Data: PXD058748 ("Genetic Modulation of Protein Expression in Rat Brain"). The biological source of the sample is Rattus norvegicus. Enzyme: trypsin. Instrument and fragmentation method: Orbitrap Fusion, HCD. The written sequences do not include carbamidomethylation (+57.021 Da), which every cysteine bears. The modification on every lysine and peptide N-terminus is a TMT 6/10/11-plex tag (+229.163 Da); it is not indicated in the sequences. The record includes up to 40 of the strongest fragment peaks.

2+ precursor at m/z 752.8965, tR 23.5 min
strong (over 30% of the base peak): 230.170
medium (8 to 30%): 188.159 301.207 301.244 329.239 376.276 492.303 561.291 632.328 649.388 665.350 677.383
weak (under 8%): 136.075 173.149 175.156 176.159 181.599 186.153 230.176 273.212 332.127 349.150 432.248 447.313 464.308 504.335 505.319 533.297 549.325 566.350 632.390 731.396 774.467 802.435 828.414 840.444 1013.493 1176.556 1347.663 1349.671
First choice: VYGQYCEK (0.99)
Modified residues: only the fixed ones; Calculated monoisotopic mass: 1503.7797 Da; Precursor error: -0.9 ppm; Share of listed intensity explained: 64%; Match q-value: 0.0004; Source protein: Integrin beta (Itgb8, A0ABK0L719); Position in protein: 540-547; Taxon: Rattus norvegicus; Neutral mass: 1503.778 Da
Peak assignments: y1 = 376.276, y2 = 505.319, y3 = 665.350, y4 = 828.414, y6 = 1013.493, y7 = 1176.556, b1 = 329.239, b2 = 492.303, b3 = 549.325, b4 = 677.383, b5 = 840.444, a1 = 301.244, a2 = 464.308, a4 = 649.388, int(YGQ) = 349.150, imm(Y) = 136.075, intact tag = 230.170